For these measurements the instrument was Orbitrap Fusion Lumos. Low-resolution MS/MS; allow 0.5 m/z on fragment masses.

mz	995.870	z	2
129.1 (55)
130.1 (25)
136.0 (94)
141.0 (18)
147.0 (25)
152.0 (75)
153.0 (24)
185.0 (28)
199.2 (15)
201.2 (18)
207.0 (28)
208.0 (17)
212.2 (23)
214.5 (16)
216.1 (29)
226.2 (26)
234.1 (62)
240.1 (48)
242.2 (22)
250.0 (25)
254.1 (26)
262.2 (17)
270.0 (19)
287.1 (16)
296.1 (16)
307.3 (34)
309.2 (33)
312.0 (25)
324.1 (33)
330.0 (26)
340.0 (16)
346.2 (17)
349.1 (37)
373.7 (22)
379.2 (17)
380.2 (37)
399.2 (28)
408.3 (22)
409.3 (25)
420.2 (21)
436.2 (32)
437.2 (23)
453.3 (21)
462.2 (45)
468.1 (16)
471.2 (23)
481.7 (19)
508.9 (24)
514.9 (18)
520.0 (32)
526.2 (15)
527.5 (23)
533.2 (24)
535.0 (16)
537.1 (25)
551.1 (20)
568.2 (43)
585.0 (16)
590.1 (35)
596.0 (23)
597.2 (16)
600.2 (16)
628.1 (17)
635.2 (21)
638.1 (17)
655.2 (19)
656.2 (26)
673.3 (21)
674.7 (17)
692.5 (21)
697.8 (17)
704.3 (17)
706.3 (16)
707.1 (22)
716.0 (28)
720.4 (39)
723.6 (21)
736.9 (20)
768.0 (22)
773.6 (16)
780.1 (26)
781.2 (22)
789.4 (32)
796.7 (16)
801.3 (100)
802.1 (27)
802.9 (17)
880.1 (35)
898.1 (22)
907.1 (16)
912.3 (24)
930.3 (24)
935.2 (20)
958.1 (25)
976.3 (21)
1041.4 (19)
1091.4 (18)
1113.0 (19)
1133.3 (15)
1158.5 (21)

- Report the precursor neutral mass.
  1989.725 Da, obtained as 2 × (m/z − 1.00728).

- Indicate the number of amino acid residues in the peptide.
  Its length is 18 residues.

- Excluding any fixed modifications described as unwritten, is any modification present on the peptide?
  Yes. Modification(s): phosphorylation on T3 and phosphorylation on S5.

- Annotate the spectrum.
  147.0 (y1 +K); 234.1 (y2 +S); 349.1 (y3 +D); 462.2 (y4 +L); 533.2 (y5 +A); 590.1 (y6 +G); 704.3 (y7 +N); 801.3 (y8 +P); 930.3 (y9 +E); 129.1 (y1-H2O); 270.0 (b3-H3PO4); 340.0 (a3)

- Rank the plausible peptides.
  ADT[+79.9663]PS[+79.9663]GDEQEPNGALDSK (confident, 99%)

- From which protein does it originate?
  SRSF protein kinase 1 (Srpk1, O70551), residues 446 to 463.

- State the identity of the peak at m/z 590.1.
  m/z 590.1, ion y6, the last 6 residues (GALDSK), charge 1+.

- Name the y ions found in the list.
  y1, y2, y3, y4, y5, y6, y7, y8 and y9.